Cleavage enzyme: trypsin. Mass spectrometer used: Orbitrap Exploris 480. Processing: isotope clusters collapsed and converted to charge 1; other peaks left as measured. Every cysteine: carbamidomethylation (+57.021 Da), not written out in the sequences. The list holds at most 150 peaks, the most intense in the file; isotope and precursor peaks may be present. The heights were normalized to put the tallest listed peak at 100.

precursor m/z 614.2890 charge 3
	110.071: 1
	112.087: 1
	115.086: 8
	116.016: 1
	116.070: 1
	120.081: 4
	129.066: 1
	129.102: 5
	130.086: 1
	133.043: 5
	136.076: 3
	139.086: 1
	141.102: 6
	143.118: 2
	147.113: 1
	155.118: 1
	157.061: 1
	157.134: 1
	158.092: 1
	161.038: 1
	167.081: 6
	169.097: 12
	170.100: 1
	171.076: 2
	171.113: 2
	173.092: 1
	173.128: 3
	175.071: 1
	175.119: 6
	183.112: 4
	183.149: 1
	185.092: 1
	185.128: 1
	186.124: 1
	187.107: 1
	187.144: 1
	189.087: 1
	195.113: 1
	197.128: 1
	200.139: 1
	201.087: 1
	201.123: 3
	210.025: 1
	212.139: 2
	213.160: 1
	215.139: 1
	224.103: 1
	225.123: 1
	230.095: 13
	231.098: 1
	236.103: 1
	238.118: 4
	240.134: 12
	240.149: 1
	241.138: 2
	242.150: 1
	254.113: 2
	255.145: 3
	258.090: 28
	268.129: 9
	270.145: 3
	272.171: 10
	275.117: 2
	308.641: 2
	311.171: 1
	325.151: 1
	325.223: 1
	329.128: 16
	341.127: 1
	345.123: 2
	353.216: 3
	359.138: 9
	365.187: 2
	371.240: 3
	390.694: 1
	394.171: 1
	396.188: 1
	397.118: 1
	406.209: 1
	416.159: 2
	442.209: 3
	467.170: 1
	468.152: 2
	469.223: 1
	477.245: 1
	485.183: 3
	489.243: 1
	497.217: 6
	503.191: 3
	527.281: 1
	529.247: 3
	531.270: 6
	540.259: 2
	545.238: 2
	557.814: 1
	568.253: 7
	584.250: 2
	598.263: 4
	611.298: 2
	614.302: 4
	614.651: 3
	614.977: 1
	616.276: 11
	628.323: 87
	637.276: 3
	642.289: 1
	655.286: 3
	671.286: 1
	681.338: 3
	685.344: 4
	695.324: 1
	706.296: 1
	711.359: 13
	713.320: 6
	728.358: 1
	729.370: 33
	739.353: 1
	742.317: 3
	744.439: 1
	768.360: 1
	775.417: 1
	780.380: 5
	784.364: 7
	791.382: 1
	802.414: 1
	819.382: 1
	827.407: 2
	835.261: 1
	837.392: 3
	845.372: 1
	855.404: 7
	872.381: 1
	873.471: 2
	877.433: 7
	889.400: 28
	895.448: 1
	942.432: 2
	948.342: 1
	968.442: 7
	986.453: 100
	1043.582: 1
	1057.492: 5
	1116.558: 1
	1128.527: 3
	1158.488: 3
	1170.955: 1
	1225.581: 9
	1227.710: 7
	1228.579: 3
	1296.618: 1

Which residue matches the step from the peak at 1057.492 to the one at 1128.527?
The step is 71.035; alanine (A) has residue mass 71.037 and matches it.

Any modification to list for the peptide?
Nope.

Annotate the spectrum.
175.119 y1
272.171 y2
371.240 y3
186.124 y3++
531.270 y4
628.323 y5
729.370 y6
365.187 y6++
889.400 y7
986.453 y8
1057.492 y9
529.247 y9++
1128.527 y10
1225.581 y11
1296.618 y12
201.123 b2
545.238 b5
616.276 b6
713.320 b7
784.364 b8
855.404 b9
158.092 y1-NH3
255.145 y2-NH3
611.298 y5-NH3
711.359 y6-H2O
872.381 y7-NH3
968.442 y8-H2O
183.112 b2-H2O
270.145 b3-H2O
598.263 b6-H2O
695.324 b7-H2O
837.392 b9-H2O
173.128 a2
827.407 a9
141.102 int AP-CO
157.061 int SS-H2O
167.081 int SP-H2O
169.097 int AP
175.071 int SS
185.092 int SP
197.128 int VP
230.095 int PC-CO
240.134 int APA
258.090 int PC
311.171 int APAA
329.128 int PCA
341.127 int PCT-H2O
345.123 int SPC
359.138 int PCT
416.159 int SPCA
497.217 int PCAPA
568.253 int PCAPAA
112.087 immonium R-NH3
133.043 immonium C(cam)
170.100 int AP 13C
231.098 int PC-CO 13C
241.138 int APA 13C

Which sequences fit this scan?
ISSPCAPAAPCTPCVPR
Certainty: 99%

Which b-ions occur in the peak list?
b2, b5, b6, b7, b8 and b9.

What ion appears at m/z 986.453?
Peak m/z 986.453 -> y8: the last 8 residues (PCTPCVPR), charge 1+.